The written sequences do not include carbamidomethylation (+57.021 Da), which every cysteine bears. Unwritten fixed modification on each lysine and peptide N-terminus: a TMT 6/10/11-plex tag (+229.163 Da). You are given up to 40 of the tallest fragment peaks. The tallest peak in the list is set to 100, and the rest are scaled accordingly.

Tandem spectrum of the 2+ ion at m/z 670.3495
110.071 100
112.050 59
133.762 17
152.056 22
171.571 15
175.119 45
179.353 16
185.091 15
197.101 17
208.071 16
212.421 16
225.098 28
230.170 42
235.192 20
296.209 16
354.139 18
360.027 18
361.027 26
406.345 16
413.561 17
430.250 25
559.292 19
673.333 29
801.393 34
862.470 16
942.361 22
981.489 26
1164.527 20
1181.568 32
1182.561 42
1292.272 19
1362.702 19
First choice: EAENQHQVR, probability 98%
PTMs: only the fixed ones; Chemical formula: C52[13C]4H91N18[15N]O19; Calculated mass: 1338.6843 Da; Intensity explained: 38%; Bonds covered: 6 of 8; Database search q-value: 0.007; From protein: Long-chain fatty acid transport protein 4 (SLC27A4, Q6P1M0); Protein's organism: Homo sapiens; Measured neutral mass: 1338.684 Da; Order not shown by the fragments: H6-V8
Assignments:
110.071 100 H immonium
112.050 59 ?
133.762 17 ?
152.056 22 ?
171.571 15 ?
175.119 45 y1
179.353 16 ?
185.091 15 ?
197.101 17 ?
208.071 16 ?
212.421 16 ?
225.098 28 ?
230.170 42 whole tag
235.192 20 ?
296.209 16 ?
354.139 18 ?
360.027 18 ?
361.027 26 ?
406.345 16 ?
413.561 17 ?
430.250 25 b2
559.292 19 b3
673.333 29 b4
801.393 34 b5
862.470 16 ?
942.361 22 ?
981.489 26 y8
1164.527 20 ?
1181.568 32 ?
1182.561 42 ?
1292.272 19 ?
1362.702 19 ?

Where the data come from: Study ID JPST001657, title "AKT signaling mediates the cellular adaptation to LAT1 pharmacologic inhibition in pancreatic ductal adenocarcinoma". The sample material stems from Homo sapiens. The digest was prepared with trypsin. Which instrument? Q Exactive.